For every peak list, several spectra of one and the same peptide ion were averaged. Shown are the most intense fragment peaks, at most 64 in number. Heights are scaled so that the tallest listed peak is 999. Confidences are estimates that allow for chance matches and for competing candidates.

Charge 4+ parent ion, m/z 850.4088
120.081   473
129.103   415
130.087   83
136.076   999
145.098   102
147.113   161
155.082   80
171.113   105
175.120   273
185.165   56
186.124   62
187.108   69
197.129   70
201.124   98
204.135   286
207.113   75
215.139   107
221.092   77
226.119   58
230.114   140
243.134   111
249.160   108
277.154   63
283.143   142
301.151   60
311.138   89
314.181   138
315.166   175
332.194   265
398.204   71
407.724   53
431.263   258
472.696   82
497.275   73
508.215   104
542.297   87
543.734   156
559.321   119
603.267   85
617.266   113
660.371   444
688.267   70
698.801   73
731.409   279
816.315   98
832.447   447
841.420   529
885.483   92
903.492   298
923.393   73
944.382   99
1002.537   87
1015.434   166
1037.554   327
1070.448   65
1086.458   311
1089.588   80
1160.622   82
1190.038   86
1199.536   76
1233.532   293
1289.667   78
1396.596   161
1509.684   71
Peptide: YGENSHQQAAFYIEEN[+0.9840]VKEASVATATQVQGK - 0.99
Modifications: deamidation on N16
Calculated monoisotopic mass: 3397.6062 Da
Matched intensity: 79%
Source protein: Bifunctional purine biosynthesis protein PurH (purH, P15639)
Species: Escherichia coli
Residues the ladder does not order: Y1-G2, E3-H6, E14-K18, S21-V22
Ions assigned:
120.081   473 imm. F
129.103   415 y1-H2O
130.087   83 y1-NH3
136.076   999 imm. Y
145.098   102 ?
147.113   161 y1
155.082   80 ?
171.113   105 VA internal
175.120   273 ?
185.165   56 ?
186.124   62 y2-H2O
187.108   69 y2-NH3
197.129   70 ?
201.124   98 ?
204.135   286 y2
207.113   75 ?
215.139   107 IE-CO internal
221.092   77 b2
226.119   58 ?
230.114   140 TQ internal
243.134   111 IE internal
249.160   108 YI-CO internal
277.154   63 YI internal
283.143   142 FY-CO internal
301.151   60 ATQ internal
311.138   89 FY internal
314.181   138 y3-H2O
315.166   175 y3-NH3
332.194   265 y3
398.204   71 ?
407.724   53 y8-H2O²⁺
431.263   258 y4
472.696   82 b8²⁺
497.275   73 ?
508.215   104 b9²⁺
542.297   87 y5-NH3
543.734   156 b10²⁺
559.321   119 y5
603.267   85 ?
617.266   113 b11²⁺
660.371   444 y6
688.267   70 b6
698.801   73 b12²⁺
731.409   279 y7
816.315   98 b7
832.447   447 y8
841.420   529 ?
885.483   92 y9-H2O
903.492   298 y9
923.393   73 ?
944.382   99 b8
1002.537   87 ?
1015.434   166 b9
1037.554   327 ?
1070.448   65 ?
1086.458   311 b10
1089.588   80 y11
1160.622   82 y12
1190.038   86 b21-H2O²⁺
1199.536   76 ?
1233.532   293 b11
1289.667   78 y13
1396.596   161 b12
1509.684   71 b13

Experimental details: In terms of species, the sample is from Escherichia coli. Fragmentation by HCD.